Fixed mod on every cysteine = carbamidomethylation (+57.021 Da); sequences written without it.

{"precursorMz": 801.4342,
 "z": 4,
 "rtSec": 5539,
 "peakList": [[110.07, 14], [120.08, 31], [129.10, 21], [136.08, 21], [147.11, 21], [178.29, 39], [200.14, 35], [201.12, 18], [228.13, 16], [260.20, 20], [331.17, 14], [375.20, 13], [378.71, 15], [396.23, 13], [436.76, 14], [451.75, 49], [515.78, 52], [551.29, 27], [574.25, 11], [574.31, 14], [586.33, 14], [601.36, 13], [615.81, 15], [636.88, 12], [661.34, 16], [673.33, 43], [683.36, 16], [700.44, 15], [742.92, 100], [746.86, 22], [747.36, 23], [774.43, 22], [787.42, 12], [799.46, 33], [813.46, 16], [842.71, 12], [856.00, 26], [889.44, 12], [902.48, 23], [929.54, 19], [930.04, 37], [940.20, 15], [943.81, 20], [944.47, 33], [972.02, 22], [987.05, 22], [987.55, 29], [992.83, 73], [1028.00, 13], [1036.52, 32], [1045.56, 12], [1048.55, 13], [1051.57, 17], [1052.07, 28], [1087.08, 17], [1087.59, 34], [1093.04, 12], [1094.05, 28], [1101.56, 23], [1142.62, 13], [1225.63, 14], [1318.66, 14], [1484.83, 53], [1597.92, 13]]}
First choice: HSLHVSLQQAEDFILPDTTEALRELVLK
Chance of being right: 0.99
Other possibilities: -
PTMs: none
Chemical formula: C143H232N38O45
Calculated monoisotopic mass: 3201.7034 Da
Mass error: +1.3 ppm
Intensity explained: 61%
Bond coverage: 14 of 27
Explained peaks:
ion	m/z
y_1	147.11
y_2	260.20
y_11 2+	636.88
y_13	1484.83
y_13 2+	742.92
y_14	1597.92
y_14 2+	799.46
y_15 2+	856.00
y_16 2+	929.54
y_17 2+	987.05
y_18 2+	1051.57
y_19 2+	1087.08
b_5	574.31
b_6	661.34
b_6 2+	331.17
b_7	774.43
b_8	902.48
b_8 2+	451.75
b_9 2+	515.78
b_10 2+	551.29
b_11 2+	615.81
b_12 2+	673.33
b_13 2+	746.86
y_1-H2O	129.10
y_20-NH3 2+	1142.62
b_7-H2O 2+	378.71
SL internal	201.12
imm(H)	110.07
imm(F)	120.08
b_13 2+ iso1	747.36
y_16 2+ iso1	930.04
y_17 2+ iso1	987.55
y_18 2+ iso1	1052.07
y_19 2+ iso1	1087.59

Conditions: The sample was obtained from Homo sapiens. Recorded for this sample: strain: U2OS; material: cells; genotype: overexpression of TMEM55B-GFP; extract: GFP immunoprecipitation, gel bands. The proteins had been digested by trypsin. Mass spectrometer Orbitrap Fusion Lumos, fragmentation HCD.